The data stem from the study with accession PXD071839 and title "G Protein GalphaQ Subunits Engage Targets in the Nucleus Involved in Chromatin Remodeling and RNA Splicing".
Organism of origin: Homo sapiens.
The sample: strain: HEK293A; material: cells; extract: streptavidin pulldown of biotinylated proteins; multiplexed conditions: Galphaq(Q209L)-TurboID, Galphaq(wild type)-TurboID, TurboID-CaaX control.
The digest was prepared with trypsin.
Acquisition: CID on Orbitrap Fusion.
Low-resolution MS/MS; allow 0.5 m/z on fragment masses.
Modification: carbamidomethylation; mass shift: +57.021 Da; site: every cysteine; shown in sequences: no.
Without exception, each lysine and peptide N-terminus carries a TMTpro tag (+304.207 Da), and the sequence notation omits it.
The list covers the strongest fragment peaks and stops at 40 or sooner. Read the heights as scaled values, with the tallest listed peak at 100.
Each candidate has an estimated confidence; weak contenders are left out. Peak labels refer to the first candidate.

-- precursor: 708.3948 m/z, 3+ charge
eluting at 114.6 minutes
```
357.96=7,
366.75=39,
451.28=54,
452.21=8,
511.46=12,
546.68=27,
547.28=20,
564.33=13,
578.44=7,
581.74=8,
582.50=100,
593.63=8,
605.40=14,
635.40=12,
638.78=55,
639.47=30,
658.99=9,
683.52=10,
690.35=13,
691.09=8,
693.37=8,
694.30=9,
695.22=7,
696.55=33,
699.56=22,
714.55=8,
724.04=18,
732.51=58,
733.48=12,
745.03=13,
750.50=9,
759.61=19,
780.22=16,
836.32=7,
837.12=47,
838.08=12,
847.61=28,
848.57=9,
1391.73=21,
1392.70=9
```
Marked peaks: 451.28 is y1 +K | 564.33 is y2 +L | 635.40 is y3 +A | 732.51 is y4 +P | 366.75 is y4++ | 847.61 is y5 +D | 694.30 is b3 +EME | 511.46 is b6++ +AQQ | 546.68 is b7++ +A | 582.50 is b8++ +A | 638.78 is b9++ +L | 1391.73 is b10 +D | 696.55 is b10++ | 745.03 is b11++ +P | 837.12 is b13++ +AL | 714.55 is y4-H2O | 780.22 is y12++ or b12++ | 452.21 is y1 isotope | 733.48 is y4 isotope | 848.57 is y5 isotope | 1392.70 is b10 isotope
Top hit: EMEAQQAALDPALK (prob. 99%)
Modified residues: only the fixed ones
Chemical formula: C80[13C]14H157N19[15N]4O29S
Calculated monoisotopic mass: 2122.1589 Da
Mass error: +1.7 ppm
Source protein: Homeobox protein cut-like 1 (CUX1, P39880)
Observed mass: 2122.163 Da
Order taken from the database: E1-E3, A4-Q6